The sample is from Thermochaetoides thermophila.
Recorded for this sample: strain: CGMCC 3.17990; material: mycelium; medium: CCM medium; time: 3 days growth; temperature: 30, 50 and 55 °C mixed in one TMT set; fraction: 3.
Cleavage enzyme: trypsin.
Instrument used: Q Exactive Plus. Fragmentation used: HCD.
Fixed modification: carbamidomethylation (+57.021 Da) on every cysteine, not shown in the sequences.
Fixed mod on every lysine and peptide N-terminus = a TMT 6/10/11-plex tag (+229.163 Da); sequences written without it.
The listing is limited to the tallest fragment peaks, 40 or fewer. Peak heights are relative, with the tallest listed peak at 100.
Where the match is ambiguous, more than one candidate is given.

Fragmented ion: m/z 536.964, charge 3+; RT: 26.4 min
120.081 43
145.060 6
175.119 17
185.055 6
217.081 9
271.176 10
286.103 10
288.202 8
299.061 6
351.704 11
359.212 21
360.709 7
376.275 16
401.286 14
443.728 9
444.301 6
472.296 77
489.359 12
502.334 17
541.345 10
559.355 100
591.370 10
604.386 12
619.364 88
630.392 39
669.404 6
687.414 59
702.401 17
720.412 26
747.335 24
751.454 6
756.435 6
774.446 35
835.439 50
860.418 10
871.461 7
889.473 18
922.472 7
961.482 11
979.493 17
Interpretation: ELFTDSGAGTLIR
Assignment confidence: 99%
Close rivals: n/a
Mods: only the fixed ones
Explained intensity: 85%
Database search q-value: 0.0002
Protein match: Nicotinate-nucleotide pyrophosphorylase [carboxylating] (CTHT_0014810, G0S1U1)
Species: Chaetomium thermophilum
Fragment ions:
| m/z | ion |
|---|---|
| 120.081 | imm(F) |
| 145.060 | int(SG) |
| 175.119 | y1 |
| 217.081 | int(TD) |
| 271.176 | y2-NH3 |
| 288.202 | y2 |
| 359.212 | b1 |
| 401.286 | y3 |
| 444.301 | a2 |
| 472.296 | b2 |
| 502.334 | y4 |
| 541.345 | y5-H2O |
| 559.355 | y5 |
| 591.370 | a3 |
| 619.364 | b3 |
| 630.392 | y6 |
| 669.404 | y7-H2O |
| 687.414 | y7 |
| 702.401 | b4-H2O |
| 720.412 | b4 |
| 756.435 | y8-H2O |
| 774.446 | y8 |
| 835.439 | b5 |
| 871.461 | y9-H2O |
| 889.473 | y9 |
| 922.472 | b6 |
| 961.482 | b7-H2O |
| 979.493 | b7 |
Probable co-eluting peptide: EDESGIFDIK, charge 3, m/z 537.63; its peaks: y1 376.275, y2 489.359, y3 604.386, b5 747.335, y4 751.454, b6 860.418